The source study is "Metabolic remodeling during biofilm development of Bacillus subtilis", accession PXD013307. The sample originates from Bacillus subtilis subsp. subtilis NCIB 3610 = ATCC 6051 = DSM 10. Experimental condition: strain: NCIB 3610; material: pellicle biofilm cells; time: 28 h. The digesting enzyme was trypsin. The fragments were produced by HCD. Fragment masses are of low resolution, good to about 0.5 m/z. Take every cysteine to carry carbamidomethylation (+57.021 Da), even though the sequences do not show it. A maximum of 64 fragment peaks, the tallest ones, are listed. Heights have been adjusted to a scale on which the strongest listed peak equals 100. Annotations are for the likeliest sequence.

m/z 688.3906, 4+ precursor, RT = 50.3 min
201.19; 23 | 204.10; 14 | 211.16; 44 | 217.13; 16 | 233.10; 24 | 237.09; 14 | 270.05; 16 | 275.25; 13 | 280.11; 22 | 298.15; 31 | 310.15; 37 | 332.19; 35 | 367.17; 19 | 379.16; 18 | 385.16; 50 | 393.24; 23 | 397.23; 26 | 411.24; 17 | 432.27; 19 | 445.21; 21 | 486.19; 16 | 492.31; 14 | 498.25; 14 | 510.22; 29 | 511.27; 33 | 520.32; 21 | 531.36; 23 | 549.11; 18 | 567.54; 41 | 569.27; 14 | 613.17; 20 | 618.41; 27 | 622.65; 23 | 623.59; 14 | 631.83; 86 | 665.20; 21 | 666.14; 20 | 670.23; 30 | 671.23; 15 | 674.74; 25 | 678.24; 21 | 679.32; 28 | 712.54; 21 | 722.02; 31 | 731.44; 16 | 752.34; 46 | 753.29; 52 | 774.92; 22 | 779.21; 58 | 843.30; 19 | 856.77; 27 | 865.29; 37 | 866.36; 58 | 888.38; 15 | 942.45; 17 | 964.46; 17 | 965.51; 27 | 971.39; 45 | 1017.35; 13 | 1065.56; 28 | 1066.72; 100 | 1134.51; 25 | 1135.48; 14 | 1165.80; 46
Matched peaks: 201.19 (y2-NH3); 432.27 (y4); 520.32 (y9++); 531.36 (y5); 569.27 (b4); 678.24 (y6); 722.02 (b12++); 753.29 (y14++); 856.77 (b15++); 888.38 (b7); 942.45 (y8); 1017.35 (b8)
Possible identities:
#1 IK(+70.04)QEYGVETKPVIVGPYTFVTLAK [medium]
#2 IKQEYGVETK(+70.04)PVIVGPYTFVTLAK [very low]
The peaks do not settle the modification site.
Observed mass: 2749.533 Da